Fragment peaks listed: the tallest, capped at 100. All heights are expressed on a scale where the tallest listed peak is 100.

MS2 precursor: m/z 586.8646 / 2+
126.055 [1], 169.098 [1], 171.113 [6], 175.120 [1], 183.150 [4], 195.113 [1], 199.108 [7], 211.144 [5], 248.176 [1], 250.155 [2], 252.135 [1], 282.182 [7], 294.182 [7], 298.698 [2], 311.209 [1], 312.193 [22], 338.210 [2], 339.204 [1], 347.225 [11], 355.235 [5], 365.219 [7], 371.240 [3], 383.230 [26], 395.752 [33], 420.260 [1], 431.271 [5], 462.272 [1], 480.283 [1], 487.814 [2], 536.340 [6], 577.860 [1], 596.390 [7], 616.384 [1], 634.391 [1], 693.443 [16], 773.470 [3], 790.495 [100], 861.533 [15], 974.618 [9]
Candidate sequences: {"TPLAPPPKPVR": "99%"}
PTMs: none; Calculated monoisotopic mass: 1171.7077 Da; Bond coverage: 8 of 10; From protein: RalBP1-associated Eps domain-containing protein 1 (REPS1, Q96D71); Position in protein: 694-704
Identified fragments: 169.098 -> internal-AP, 171.113 -> a2, 175.120 -> y1, 183.150 -> internal-PL-CO, 195.113 -> internal-PP, 199.108 -> b2, 211.144 -> internal-PL, 282.182 -> internal-PLA, 294.182 -> b3-H2O, 298.698 -> y5++, 312.193 -> b3, 347.225 -> y6++, 355.235 -> a4, 365.219 -> b4-H2O, 371.240 -> y3, 383.230 -> b4, 395.752 -> y7++, 420.260 -> internal-PPPK, 431.271 -> y8++, 462.272 -> b5-H2O, 480.283 -> b5, 487.814 -> y9++, 536.340 -> y10++, 577.860 -> precursor-H2O++, 596.390 -> y5, 616.384 -> internal-PPPKPV, 693.443 -> y6, 773.470 -> y7-NH3, 790.495 -> y7, 861.533 -> y8, 974.618 -> y9

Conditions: Derived from Homo sapiens. Fragmentation was carried out by HCD.